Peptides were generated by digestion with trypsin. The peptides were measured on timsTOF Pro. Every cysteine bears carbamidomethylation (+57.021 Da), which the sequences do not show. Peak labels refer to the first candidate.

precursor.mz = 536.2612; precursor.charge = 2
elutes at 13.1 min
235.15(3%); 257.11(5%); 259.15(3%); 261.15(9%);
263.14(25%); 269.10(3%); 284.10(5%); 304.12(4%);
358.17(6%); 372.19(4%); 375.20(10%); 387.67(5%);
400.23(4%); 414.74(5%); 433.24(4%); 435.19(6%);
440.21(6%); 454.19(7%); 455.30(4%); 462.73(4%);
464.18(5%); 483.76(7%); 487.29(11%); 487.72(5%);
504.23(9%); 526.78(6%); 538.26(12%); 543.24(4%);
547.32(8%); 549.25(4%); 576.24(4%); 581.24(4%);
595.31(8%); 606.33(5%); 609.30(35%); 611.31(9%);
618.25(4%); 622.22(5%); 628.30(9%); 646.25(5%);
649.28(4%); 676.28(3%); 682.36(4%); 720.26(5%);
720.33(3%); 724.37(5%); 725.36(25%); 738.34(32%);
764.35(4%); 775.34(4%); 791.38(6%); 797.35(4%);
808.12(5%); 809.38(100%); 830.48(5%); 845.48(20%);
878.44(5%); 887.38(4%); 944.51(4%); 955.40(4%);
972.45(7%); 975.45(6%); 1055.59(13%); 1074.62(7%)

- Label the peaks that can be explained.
  - 261.15: y2
- 375.20: y3
- 538.26: y4
- 609.30: y5
- 738.34: y6
- 809.38: y7
- 972.45: y8
- 263.14: b2
- 358.17: y3-NH3
- 720.33: y6-H2O
- 791.38: y7-H2O
- 955.40: y8-NH3
- 435.19: int. YAEA

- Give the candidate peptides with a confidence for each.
  1. VYAEAYNNK (0.99)

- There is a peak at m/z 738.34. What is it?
  The annotation at m/z 738.34 is y6, which stands for the last 6 residues (EAYNNK), charge 1+.

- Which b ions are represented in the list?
  b2.

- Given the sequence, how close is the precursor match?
  Theoretical m/z = 536.2589, thus error = +4.3 ppm.

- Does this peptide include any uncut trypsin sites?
  Zero missed sites.